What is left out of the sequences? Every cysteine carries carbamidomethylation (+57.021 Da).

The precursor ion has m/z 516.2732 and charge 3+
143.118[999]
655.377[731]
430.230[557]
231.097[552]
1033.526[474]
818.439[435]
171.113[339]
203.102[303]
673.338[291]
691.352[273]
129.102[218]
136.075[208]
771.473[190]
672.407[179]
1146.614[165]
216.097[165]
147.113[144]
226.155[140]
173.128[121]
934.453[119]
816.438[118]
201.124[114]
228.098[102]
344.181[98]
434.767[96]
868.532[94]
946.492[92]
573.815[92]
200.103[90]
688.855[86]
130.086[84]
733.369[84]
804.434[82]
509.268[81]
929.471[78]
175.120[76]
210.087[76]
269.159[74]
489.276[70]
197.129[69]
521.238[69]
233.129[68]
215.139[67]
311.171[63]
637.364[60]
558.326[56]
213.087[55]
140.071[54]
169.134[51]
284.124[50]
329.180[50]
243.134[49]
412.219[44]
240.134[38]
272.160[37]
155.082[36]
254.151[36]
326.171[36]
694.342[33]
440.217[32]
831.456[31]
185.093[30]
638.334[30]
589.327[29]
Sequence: AVTELSQYPKPGEK
Assignment confidence: 99%
Modifications: none; Calculated monoisotopic mass: 1545.8039 Da; Matched intensity: 73%; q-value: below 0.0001; Organism: Sordaria macrospora; Neutral mass: 1545.798 Da
Peak labels:
143.118[999] "a2"
655.377[731] "y6"
430.230[557] "y4"
231.097[552] "int. TE"
1033.526[474] "y9"
818.439[435] "y7"
171.113[339] "b2"
203.102[303] "int. TE-CO"
673.338[291] "unassigned"
691.352[273] "unassigned"
129.102[218] "y1-H2O"
136.075[208] "immonium Y"
771.473[190] "unassigned"
672.407[179] "unassigned"
1146.614[165] "y10"
216.097[165] "int. SQ"
147.113[144] "y1"
226.155[140] "int. PK"
173.128[121] "int. VT-CO"
934.453[119] "unassigned"
816.438[118] "unassigned"
201.124[114] "int. VT"
228.098[102] "unassigned"
344.181[98] "int. TEL"
434.767[96] "unassigned"
868.532[94] "unassigned"
946.492[92] "y8"
573.815[92] "y10^2"
200.103[90] "unassigned"
688.855[86] "y12^2"
130.086[84] "y1-NH3"
733.369[84] "unassigned"
804.434[82] "unassigned"
509.268[81] "int. PKPGE"
929.471[78] "y8-NH3"
175.120[76] "unassigned"
210.087[76] "unassigned"
269.159[74] "unassigned"
489.276[70] "unassigned"
197.129[69] "unassigned"
521.238[69] "unassigned"
233.129[68] "unassigned"
215.139[67] "int. EL-CO"
311.171[63] "int. LSQ-H2O"
637.364[60] "y6-H2O"
558.326[56] "y5"
213.087[55] "int. TE-H2O"
140.071[54] "unassigned"
169.134[51] "unassigned"
284.124[50] "int. PGE"
329.180[50] "int. LSQ"
243.134[49] "int. EL"
412.219[44] "y4-H2O"
240.134[38] "unassigned"
272.160[37] "b3"
155.082[36] "int. PG"
254.151[36] "b3-H2O"
326.171[36] "int. TEL-H2O"
694.342[33] "unassigned"
440.217[32] "unassigned"
831.456[31] "unassigned"
185.093[30] "unassigned"
638.334[30] "y11^2"
589.327[29] "unassigned"

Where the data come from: In terms of species, the sample is from Sordaria macrospora. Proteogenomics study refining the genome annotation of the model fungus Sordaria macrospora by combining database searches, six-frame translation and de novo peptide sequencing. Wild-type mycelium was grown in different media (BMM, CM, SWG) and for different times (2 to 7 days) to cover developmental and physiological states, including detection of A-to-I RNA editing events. Recorded for this sample: strain: R19027 (wild type); genotype: wild type; genome: PRJNA391581; material: mycelium; time: 7 days; medium: BMM liquid medium; method: trypsin digestion, pH 8. Enzyme used for proteolysis: trypsin.